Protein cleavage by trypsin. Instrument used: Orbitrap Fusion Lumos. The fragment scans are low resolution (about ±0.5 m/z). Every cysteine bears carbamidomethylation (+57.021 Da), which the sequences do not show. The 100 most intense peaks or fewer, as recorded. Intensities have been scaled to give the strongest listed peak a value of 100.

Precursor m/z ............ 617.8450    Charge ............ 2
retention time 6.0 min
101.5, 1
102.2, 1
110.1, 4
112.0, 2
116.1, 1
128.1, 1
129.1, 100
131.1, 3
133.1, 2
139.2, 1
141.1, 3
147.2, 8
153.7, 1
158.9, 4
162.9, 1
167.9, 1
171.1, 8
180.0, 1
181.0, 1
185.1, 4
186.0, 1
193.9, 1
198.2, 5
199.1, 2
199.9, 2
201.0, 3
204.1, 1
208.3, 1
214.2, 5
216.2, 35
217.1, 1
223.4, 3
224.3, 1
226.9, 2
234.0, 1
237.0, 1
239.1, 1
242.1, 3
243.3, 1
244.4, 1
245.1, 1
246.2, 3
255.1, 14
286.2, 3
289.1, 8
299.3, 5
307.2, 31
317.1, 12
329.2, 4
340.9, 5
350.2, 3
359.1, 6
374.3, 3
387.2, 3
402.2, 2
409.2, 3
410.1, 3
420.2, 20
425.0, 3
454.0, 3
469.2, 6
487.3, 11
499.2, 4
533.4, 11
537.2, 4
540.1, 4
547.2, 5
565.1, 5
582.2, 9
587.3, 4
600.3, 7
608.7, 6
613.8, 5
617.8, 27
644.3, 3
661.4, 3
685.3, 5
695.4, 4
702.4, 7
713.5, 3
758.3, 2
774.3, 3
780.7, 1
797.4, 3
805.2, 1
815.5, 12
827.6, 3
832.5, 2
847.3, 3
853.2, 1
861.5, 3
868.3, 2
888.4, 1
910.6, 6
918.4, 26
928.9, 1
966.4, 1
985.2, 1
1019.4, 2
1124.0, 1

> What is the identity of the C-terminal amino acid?
Lysine (K).

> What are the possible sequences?
SKTGSLQLICK (prob. 0.99)

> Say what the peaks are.
129.1 y1-H2O | 147.2 y1 | 198.2 b2-H2O | 216.2 b2 | 289.1 y2-H2O or a3 | 299.3 b3-H2O | 307.2 y2 | 317.1 b3 | 374.3 b4 | 402.2 y3-H2O | 420.2 y3 | 533.4 y4 | 644.3 y5-NH3 | 661.4 y5 | 685.3 b7-NH3 | 702.4 b7 | 797.4 b8-H2O | 815.5 b8 | 861.5 y7 | 910.6 b9-H2O | 918.4 y8

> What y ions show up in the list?
y1, y2, y3, y4, y5, y7 and y8.